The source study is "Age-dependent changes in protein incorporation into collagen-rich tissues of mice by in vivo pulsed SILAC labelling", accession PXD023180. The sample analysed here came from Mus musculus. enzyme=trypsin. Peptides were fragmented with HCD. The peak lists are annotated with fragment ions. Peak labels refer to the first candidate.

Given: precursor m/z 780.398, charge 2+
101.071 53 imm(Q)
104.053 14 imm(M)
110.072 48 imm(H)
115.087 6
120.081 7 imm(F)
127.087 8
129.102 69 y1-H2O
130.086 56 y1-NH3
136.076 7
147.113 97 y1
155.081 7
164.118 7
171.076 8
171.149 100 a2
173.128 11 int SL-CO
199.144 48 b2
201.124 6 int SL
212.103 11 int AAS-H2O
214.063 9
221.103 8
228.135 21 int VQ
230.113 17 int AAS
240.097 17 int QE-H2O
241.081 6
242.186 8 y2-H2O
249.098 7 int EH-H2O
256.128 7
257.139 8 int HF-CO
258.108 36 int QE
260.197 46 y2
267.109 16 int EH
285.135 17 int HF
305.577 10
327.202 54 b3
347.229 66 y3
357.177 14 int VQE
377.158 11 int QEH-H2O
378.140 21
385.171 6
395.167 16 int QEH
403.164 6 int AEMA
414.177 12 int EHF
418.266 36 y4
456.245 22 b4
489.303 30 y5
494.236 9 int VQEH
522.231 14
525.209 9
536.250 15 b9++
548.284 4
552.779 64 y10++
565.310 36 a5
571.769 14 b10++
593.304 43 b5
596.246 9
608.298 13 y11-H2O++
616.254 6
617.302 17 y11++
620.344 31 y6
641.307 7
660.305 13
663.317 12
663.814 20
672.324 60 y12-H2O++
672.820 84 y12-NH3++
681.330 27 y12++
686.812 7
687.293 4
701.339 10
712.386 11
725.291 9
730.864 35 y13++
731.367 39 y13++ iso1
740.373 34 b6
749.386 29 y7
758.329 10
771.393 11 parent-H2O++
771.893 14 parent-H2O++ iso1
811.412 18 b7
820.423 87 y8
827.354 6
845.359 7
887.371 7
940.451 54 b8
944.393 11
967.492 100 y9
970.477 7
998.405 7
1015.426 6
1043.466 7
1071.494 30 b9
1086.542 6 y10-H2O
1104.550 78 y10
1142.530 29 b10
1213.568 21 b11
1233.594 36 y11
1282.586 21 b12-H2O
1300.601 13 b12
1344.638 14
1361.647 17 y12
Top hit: VVQEHFAEMAASLK [0.99]
Theoretical neutral mass: 1558.7814 Da
Bond coverage: 13 of 13
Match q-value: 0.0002
From protein: Collagen alpha-1(IX) chain (Col9a1, Q8BSQ4)
Location: 769-782
Species: Mus musculus
Observed mass: 1558.781 Da